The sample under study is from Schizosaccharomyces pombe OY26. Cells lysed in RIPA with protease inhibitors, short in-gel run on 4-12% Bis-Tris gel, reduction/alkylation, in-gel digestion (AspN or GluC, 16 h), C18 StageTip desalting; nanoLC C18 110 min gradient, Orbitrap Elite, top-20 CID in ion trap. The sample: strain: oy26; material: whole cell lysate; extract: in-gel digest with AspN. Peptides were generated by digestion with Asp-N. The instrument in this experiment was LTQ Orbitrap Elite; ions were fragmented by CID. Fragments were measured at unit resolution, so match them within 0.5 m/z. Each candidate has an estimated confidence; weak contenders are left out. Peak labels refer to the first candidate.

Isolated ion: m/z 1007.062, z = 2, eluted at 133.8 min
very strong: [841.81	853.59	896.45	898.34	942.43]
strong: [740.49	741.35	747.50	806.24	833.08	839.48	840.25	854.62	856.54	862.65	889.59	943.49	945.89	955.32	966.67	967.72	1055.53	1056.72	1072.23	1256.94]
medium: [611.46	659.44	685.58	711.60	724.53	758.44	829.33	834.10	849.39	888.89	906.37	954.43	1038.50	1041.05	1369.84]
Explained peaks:
659.44  b6
741.35  b7-17
758.44  y7 or b7
829.33  b8
862.65  b16(2+)
942.43  b9
943.49  b9 M+1
1038.50  b10-17
1055.53  b10
1056.72  b10 M+1
Candidates, best first:
#1 DDKNSVVAILEALEILAIS [almost certain, 99%]
Bond coverage: 5 of 18 | Source protein: Uncharacterized carboxypeptidase C24C9.08 (SPAC24C9.08, O13968) | Order not shown by the fragments: D1-V6, V7-A8, E11-L16, A17-S19